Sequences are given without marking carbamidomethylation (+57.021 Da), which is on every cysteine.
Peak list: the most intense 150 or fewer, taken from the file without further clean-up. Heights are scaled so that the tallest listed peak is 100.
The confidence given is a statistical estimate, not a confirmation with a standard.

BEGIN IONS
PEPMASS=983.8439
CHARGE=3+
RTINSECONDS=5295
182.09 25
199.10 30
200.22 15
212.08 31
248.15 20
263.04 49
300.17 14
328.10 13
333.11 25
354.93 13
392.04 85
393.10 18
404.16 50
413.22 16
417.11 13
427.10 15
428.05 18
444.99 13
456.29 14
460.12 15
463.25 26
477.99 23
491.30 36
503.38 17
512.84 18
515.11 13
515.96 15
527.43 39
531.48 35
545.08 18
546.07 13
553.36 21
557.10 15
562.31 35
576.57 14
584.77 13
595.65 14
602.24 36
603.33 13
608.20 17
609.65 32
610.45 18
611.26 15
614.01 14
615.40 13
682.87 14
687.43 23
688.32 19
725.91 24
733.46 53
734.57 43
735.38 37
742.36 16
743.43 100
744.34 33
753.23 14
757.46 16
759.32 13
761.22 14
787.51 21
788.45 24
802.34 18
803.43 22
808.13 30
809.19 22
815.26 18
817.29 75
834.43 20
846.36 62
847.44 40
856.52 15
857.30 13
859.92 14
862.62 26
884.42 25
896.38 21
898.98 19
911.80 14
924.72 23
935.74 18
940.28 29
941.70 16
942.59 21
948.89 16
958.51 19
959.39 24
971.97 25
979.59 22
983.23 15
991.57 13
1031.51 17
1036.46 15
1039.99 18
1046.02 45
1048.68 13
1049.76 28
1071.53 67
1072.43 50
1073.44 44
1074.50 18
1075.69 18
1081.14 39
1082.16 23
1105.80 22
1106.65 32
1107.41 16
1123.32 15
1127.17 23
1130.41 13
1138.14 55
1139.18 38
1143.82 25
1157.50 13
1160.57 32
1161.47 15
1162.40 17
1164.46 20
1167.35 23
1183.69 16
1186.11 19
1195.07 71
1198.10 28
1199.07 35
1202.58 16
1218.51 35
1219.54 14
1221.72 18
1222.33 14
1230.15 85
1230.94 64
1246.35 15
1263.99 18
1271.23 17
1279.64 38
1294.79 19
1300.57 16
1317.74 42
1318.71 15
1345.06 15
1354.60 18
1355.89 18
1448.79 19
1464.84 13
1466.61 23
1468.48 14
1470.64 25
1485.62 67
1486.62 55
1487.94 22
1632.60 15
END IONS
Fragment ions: 300.17 [b3] | 328.10 [y3-H2O or b6²⁺] | 428.05 [b4] | 460.12 [y4] | 531.48 [y5] | 602.24 [y6] | 603.33 [y6 13C] | 742.36 [b7] | 743.43 [y14²⁺] | 817.29 [y15²⁺] | 846.36 [y8] | 847.44 [y8 13C] | 958.51 [b9] | 959.39 [y9] | 1071.53 [b10] | 1072.43 [b10 13C] | 1160.57 [y11] | 1161.47 [y11 13C] | 1218.51 [b11] | 1219.54 [b11 13C] | 1317.74 [b12] | 1318.71 [b12 13C] | 1464.84 [b13] | 1485.62 [y14] | 1486.62 [y14 13C]
Likeliest peptide: AIDKINSDTIFVFPNNSNIIMAANQAK (confident)
Elemental formula: C130H209N35O41S
Precursor mass error: +1.1 ppm
Intensity explained: 23%
Protein: DAK2 domain fusion protein YloV (HMPREF0389_00868, D6GQ93)
Measured neutral mass: 2948.510 Da

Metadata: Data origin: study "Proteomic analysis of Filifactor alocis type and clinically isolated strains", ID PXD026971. Species of origin: Filifactor alocis. Plate-grown cells (FAA, anaerobic, 3 days) suspended in PBS, digested with PreOmics iST kit; nano-LC C18 (EASY-Spray) 110 min gradient, Orbitrap Fusion DDA, HCD ion trap MS/MS; pooled reference sample for Progenesis label-free quantification. The protease used was trypsin. Spectra from Orbitrap Fusion, fragmentation method HCD. Low-resolution MS/MS; allow 0.5 m/z on fragment masses.